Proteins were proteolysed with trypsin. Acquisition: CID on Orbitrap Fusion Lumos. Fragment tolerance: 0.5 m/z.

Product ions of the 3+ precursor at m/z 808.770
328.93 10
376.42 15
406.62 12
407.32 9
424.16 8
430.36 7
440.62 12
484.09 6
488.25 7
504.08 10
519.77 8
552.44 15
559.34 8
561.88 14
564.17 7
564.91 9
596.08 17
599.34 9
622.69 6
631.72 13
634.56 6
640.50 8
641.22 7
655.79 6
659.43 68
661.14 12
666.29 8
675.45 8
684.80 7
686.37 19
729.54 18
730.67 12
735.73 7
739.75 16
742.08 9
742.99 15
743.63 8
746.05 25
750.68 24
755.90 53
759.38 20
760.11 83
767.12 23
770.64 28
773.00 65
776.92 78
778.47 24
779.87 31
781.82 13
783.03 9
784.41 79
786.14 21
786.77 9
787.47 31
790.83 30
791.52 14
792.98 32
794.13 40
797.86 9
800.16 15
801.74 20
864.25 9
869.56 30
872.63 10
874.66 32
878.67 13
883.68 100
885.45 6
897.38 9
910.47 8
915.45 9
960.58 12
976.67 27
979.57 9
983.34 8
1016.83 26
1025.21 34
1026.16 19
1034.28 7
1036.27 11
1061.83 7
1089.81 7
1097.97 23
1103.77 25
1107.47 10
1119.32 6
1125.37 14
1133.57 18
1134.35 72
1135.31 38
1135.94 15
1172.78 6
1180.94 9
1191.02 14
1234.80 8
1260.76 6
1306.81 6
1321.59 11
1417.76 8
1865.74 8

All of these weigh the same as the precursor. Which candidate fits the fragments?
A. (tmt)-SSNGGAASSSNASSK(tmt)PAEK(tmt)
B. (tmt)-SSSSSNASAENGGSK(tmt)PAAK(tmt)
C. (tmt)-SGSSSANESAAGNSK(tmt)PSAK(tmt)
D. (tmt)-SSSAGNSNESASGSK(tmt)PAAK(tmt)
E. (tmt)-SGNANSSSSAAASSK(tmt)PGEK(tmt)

Candidate E.

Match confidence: 99%
Matched peaks: 376.42 = y1 | 552.44 = y6^2 | 559.34 = b4 | 596.08 = y7^2 | 631.72 = y8^2 | 659.43 = y4 | 684.80 = y17^3 | 746.05 = y11^2 | 874.66 = b15-H2O^2 | 883.68 = b15^2 | 1016.83 = y5 | 1025.21 = b18^2 | 1103.77 = y6 | 1172.78 = y7-H2O | 1234.80 = b12 | 1321.59 = b13